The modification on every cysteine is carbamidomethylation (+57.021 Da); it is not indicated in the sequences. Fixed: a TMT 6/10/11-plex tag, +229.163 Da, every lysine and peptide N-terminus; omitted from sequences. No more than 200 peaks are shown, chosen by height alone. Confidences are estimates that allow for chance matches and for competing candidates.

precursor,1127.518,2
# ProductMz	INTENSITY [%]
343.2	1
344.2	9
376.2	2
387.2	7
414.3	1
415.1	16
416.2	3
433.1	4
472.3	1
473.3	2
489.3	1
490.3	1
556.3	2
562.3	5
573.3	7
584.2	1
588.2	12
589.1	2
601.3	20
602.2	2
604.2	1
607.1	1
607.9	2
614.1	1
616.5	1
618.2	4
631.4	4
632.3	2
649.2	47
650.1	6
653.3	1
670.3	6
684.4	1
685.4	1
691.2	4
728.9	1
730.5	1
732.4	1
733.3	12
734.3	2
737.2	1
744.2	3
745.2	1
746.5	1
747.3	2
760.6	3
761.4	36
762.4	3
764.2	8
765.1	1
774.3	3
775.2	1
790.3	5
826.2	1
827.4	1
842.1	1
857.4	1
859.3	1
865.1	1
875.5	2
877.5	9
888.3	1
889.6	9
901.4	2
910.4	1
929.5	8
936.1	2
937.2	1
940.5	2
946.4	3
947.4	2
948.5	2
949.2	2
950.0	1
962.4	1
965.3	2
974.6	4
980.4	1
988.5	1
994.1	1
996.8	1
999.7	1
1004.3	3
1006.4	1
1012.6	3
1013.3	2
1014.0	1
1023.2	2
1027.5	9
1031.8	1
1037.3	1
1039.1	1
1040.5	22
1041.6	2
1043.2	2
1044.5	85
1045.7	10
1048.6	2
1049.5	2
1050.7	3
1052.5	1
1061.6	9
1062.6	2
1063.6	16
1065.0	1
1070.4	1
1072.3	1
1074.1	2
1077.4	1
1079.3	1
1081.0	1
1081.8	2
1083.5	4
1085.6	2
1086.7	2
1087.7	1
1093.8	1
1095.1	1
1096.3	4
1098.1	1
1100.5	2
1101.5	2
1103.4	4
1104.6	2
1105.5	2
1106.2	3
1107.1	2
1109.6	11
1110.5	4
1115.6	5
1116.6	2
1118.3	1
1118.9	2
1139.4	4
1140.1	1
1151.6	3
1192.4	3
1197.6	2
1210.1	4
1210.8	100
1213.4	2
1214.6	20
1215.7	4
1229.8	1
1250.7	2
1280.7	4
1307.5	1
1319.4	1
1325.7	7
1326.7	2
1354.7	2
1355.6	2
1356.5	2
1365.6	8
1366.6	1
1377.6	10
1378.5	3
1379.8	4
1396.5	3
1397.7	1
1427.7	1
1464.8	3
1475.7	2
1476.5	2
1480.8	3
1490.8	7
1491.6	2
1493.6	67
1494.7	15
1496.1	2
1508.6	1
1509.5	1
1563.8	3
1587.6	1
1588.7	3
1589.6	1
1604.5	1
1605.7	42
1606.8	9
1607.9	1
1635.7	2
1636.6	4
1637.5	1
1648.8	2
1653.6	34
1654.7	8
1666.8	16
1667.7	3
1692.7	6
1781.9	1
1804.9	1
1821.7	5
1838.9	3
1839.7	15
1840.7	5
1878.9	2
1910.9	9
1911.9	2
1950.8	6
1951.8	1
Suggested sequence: NAWCPADAVYLDSEEER
ID confidence: almost certain
Runners-up: none
Elemental formula: C94[13C]4H145N24[15N]O34S
Monoisotopic mass: 2253.0211 Da
Protein: Protein-glutamine gamma-glutamyltransferase 2 (TGM2, P21980)
Residues: 140-156
Stretches of unproven order: E16-R17
Fragment annotation:
  1210.8 y10
  1044.5 b7
  1493.6 y13
  649.2 y5
  1605.7 b12
  761.4 b4
  1653.6 y14
  1040.5 y8
  1214.6 b9
  601.3 b3
  415.1 b2
  1494.7 y13 13C
  1839.7 y15
  733.3 a4
  1045.7 b7 13C
  1377.6 b10
  1027.5 b7-NH3
  344.2 b1
  1910.9 y16
  1606.8 b12 13C
  877.5 y7
  764.2 y6
  1654.7 y14 13C
  929.5 b6
  1325.7 y11
  387.2 a2
  1490.8 b11
  573.3 a3
  650.1 y5 13C
  1950.8 b15
  1692.7 b13
  1115.6 b8
  562.3 y4
  1840.7 y15 13C
  1215.7 b9 13C
  433.1 y3
  1636.6 y14-NH3
  1139.4 y9
  1396.5 y12
  1588.7 b12-NH3
  744.2 b4-NH3
  1192.4 y10-H2O
  762.4 b4 13C
  1475.7 y13-H2O
  1041.6 y8 13C
  602.2 b3 13C
  1911.9 y16 13C
  1635.7 y14-H2O
  901.4 a6
  1116.6 b8 13C
  1326.7 y11 13C
  1476.5 y13-H2O 13C
  1491.6 b11 13C
  1951.8 b15 13C
  765.1 y6 13C
  1397.7 y12 13C
  745.2 b4-NH3 13C
  1589.6 b12-NH3 13C
  1637.5 y14-NH3 13C

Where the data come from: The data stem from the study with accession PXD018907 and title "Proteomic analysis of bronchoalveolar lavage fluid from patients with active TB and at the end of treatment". The sample is from Homo sapiens. Recorded for this sample: material: bronchoalveolar lavage fluid supernatant; mixed groups: active TB pretreatment and end of treatment in one TMT set; extract: albumin and IgG depleted, C18 StageTip fractionated peptides; fraction: fraction 2. The protein sample was treated with trypsin for digestion. The measurements used Orbitrap Fusion Lumos as the mass spectrometer and CID for fragmentation. Fragments were measured at unit resolution, so match them within 0.5 m/z.